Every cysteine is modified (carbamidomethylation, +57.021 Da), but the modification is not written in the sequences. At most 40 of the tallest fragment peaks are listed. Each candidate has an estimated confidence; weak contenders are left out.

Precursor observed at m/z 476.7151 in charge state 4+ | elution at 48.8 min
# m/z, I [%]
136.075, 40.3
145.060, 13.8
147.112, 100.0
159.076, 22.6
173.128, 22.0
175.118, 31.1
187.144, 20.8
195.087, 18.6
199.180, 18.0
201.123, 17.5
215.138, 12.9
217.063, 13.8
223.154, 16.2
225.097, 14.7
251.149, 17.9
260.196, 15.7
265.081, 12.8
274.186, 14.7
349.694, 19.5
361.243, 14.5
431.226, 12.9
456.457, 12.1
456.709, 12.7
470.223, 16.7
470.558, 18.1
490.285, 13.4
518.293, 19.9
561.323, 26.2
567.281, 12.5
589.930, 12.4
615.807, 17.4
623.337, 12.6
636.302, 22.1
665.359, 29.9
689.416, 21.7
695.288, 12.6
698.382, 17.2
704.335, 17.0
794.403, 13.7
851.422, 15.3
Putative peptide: M(+15.99)NFSHGSHEYHAETIK [0.99]
Formula: C82H118N24O27S
Theoretical neutral mass: 1902.8319 Da
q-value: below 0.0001
Protein: Pyruvate kinase (PKM, A0A671VPU6)
Organism: Sparus aurata
Precursor neutral mass: 1902.831 Da
Order not fixed by the main ion series: M1-S4, G6-E9
Marked peaks: 136.075 Imm-Y, 147.112 y1, 260.196 y2, 349.694 y6²⁺, 361.243 y3, 431.226 y7²⁺, 470.223 y12³⁺, 470.558 y12³⁺ 13C, 490.285 y4, 561.323 y5, 636.302 y11²⁺, 698.382 y6

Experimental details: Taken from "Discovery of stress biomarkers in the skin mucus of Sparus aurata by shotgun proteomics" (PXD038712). Species of origin: Sparus aurata. The sample: material: skin mucus; treatment: hypoxia. Digested with trypsin. Acquisition instrument: Q Exactive.